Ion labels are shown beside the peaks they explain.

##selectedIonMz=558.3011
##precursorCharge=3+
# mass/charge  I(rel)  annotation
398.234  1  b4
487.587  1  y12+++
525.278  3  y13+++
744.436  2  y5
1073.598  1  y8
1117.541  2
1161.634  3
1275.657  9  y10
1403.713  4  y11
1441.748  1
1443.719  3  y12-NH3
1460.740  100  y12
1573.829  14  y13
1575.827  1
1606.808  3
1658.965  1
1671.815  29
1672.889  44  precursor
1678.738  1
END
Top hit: VIGQDSSEIHFK[hydroxyisobutyryl]VK
Confidence in the match: possible, 40%
Precursor neutral mass: 1671.881 Da

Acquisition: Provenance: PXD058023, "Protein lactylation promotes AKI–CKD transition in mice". The origin of the sample is Mus musculus. Sample conditions: material: kidney. Digestion protease: trypsin. Instrument for these spectra: timsTOF Pro. Note that fragments of known charge are reported as if singly charged.